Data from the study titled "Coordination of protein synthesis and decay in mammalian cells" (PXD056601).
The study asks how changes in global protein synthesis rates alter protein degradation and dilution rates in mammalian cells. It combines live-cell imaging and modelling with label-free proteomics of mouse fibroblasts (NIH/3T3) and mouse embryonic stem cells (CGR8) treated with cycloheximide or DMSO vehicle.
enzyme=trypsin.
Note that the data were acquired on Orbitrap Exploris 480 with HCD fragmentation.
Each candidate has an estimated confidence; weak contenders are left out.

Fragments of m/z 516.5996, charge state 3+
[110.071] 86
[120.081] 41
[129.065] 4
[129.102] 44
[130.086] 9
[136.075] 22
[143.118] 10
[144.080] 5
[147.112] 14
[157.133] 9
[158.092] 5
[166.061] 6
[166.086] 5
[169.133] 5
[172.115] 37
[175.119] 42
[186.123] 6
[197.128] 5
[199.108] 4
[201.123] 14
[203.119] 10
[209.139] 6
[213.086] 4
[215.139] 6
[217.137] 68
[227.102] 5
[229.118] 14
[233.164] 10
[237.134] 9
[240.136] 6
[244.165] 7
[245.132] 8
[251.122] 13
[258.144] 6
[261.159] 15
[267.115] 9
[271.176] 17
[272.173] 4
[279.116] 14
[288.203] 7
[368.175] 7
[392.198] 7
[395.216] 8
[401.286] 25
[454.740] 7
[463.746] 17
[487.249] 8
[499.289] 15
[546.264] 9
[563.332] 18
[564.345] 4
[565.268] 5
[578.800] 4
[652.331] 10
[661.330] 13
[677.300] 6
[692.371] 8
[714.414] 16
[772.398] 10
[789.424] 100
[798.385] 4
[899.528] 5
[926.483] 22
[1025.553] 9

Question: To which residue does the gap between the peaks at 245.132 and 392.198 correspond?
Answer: Gap of 147.066 observed, consistent with residue mass 147.068 for phenylalanine (F).

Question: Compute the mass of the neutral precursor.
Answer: Using (m/z − 1.00728) × 3, the mass is 1546.777 Da.

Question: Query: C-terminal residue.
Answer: K, lysine.

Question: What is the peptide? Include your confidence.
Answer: MLFMVHPEYRPK
Match probability: 99%

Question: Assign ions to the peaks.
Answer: y(1) 147.112, y(2) 244.165, y(4) 563.332, y(5) 692.371, y(6) 789.424, y(6)++ 395.216, y(7) 926.483, y(7)++ 463.746, y(8) 1025.553, y(9)++ 578.800, y(10)++ 652.331, b(2) 245.132, b(3) 392.198, y(1)-H2O 129.102, y(1)-NH3 130.086, y(6)-NH3 772.398, y(7)-H2O++ 454.740, a(2) 217.137, internal-PE-CO 199.108, internal-VH-CO 209.139, internal-PE 227.102, internal-LF-CO 233.164, internal-VH 237.134, internal-FM-CO 251.122, internal-LF 261.159, internal-FM 279.116, internal-MVH 368.175, internal-PEYR 546.264, H immonium 110.071, F immonium 120.081, Y immonium 136.075

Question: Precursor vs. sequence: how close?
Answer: m/z calculated: 516.6002. Resulting error: -1.2 ppm.